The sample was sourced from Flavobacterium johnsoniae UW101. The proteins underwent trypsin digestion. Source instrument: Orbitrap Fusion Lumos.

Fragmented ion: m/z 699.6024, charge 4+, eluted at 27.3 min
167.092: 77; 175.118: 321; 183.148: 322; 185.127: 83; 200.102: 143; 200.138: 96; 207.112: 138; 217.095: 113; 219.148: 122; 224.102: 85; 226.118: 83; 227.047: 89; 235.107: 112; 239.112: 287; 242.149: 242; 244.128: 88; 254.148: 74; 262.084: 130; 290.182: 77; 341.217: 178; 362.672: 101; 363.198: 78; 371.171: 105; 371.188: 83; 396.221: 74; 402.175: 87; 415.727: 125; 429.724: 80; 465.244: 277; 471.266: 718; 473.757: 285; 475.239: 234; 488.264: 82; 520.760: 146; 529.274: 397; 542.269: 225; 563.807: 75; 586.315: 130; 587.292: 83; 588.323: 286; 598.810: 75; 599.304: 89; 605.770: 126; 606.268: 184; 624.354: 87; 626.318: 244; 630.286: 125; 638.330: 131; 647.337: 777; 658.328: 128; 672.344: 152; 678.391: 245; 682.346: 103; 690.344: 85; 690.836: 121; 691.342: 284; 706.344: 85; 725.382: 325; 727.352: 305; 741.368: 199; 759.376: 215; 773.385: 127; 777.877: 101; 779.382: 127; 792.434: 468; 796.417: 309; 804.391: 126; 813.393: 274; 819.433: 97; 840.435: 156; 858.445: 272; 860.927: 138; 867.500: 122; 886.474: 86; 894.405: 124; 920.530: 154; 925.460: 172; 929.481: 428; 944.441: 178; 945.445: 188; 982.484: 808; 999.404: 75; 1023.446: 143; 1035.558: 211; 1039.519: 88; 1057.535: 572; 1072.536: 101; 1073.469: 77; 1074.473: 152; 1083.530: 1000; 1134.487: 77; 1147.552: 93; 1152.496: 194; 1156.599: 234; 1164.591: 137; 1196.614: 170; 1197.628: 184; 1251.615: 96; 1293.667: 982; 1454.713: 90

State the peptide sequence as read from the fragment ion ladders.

The 4+ precursor ion, m/z 699.6024, has neutral mass 2794.380 Da.

Reading the y ions from the C-terminus, with water plus a proton (19.018) as the start:
y1 175.118: +156.100 = R
y3 475.239: +300.121 = a gap that may be H + Y, or N + W (this step gives no order)
y4 588.323: +113.084 = L/I
y5 725.382: +137.059 = H
y6 796.417: +71.035 = A
y7 925.460: +129.043 = E
y8 982.484: +57.024 = G
y9 1083.530: +101.046 = T
y10 1196.614: +113.084 = L/I
y11 1293.667: +97.053 = P
From the last y ion to the intact peptide (MH+): 1501.72 = residues not identified by this step

b ladder (N-terminus first), start = proton (1.007):
b2 239.112: +238.105 = a gap that may be H + T (this step gives no order)
b3 402.175: +163.063 = Y
b4 587.292: +185.117 = K(+57.02)
b5 658.328: +71.036 = A
b6 759.376: +101.048 = T
b7 858.445: +99.069 = V
b8 929.481: +71.036 = A
b9 1057.535: +128.054 = Q

b 1057.535 plus y 1293.667 differs from the neutral mass plus two protons by 445.19 = residues not identified by this step

Result: [238.105 Da]YK[Carbamidomethyl]ATVAQ[445.19 Da]PLTGEAHL[300.121 Da]R, incomplete where a mass is shown. L stands for leucine or isoleucine, which have the same mass.

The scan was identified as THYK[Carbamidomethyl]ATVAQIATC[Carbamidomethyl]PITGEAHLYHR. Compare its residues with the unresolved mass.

TH weighs 238.107, for the gap of 238.105.
IATC[Carbamidomethyl] weighs 445.200, for the gap of 445.19.
YH weighs 300.122, for the gap of 300.121.
Peptide mass: 2794.397 Da (calculated).

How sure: good, 90%
Assigned peaks: [(175.118, "y1"), (185.127, "int IA"), (200.102, "int AQ"), (239.112, "b2"), (242.149, "int QI"), (262.084, "int TC[Carbamidomethyl]"), (363.198, "y5++"), (371.171, "int C[Carbamidomethyl]PI"), (371.188, "b6-H2O++"), (402.175, "b3"), (429.724, "b7++"), (465.244, "b8++"), (475.239, "y3"), (520.760, "b9-NH3++"), (529.274, "b9++"), (542.269, "y9++"), (587.292, "b4"), (588.323, "y4"), (598.810, "y10++"), (638.330, "y11-H2O++"), (647.337, "y11++"), (658.328, "b5"), (725.382, "y5"), (727.352, "y12++"), (741.368, "b6-H2O"), (759.376, "b6"), (777.877, "y13++"), (796.417, "y6"), (804.391, "y14-H2O++"), (813.393, "y14++"), (840.435, "b7-H2O"), (858.445, "b7"), (860.927, "y15-H2O++"), (925.460, "y7"), (929.481, "b8"), (982.484, "y8"), (1039.519, "b9-H2O"), (1057.535, "b9"), (1083.530, "y9"), (1196.614, "y10"), (1197.628, "y10 iso1"), (1293.667, "y11")]